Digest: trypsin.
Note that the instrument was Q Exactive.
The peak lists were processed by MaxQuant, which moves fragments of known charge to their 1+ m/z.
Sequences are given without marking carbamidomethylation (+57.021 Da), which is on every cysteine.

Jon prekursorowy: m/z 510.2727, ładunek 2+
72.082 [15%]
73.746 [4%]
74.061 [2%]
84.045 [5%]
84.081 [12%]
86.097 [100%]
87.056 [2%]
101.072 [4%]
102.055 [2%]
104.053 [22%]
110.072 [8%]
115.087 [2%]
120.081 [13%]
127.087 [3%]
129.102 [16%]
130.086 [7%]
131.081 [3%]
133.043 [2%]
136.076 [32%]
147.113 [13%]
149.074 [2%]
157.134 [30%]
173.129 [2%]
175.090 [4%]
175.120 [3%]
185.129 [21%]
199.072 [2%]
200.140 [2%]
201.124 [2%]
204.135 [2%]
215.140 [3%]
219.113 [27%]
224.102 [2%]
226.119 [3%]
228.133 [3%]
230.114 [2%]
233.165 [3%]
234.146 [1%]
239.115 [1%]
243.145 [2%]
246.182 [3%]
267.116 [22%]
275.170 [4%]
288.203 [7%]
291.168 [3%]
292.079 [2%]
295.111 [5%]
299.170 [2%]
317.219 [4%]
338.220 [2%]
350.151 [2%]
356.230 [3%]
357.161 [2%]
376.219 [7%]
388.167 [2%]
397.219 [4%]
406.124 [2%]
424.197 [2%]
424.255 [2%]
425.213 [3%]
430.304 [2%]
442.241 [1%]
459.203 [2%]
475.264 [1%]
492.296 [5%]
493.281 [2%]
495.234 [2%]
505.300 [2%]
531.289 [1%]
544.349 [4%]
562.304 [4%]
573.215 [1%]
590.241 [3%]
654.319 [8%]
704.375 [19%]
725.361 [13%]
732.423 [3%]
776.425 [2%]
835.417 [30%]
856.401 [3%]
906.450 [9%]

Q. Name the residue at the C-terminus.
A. Lysine [K].

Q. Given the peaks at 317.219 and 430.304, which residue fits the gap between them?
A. With a residue mass of 113.084, leucine or isoleucine (L/I) matches the gap of 113.085.

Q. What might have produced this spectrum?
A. LAMCNLAVK
Est. probability: 0.99
Also possible: nothing close

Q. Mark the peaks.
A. {"147.11": "y1", "246.18": "y2", "317.22": "y3", "430.30": "y4", "544.35": "y5", "704.38": "y6", "835.42": "y7", "906.45": "y8", "185.13": "b2", "590.24": "b5", "129.10": "y1-H2O", "130.09": "y1-NH3", "573.22": "b5-NH3", "856.40": "b8-NH3", "157.13": "a2", "200.14": "internal NL-CO", "228.13": "internal NL", "292.08": "internal MC", "299.17": "internal NLA", "388.17": "internal CNL", "406.12": "internal MCN", "459.20": "internal CNLA", "72.08": "immonium V", "84.08": "immonium K-NH3", "86.10": "immonium L/I", "87.06": "immonium N", "104.05": "immonium M", "133.04": "immonium C(cam)"}

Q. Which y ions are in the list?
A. y1, y2, y3, y4, y5, y6, y7 and y8.

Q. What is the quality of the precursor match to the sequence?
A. Expected m/z 510.2725; deviation +0.5 ppm.

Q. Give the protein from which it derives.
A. Nicotinamide-nucleotide adenylyltransferase (NEMVEDRAFT_v1g159188, A7RIM0), residues 68 to 76.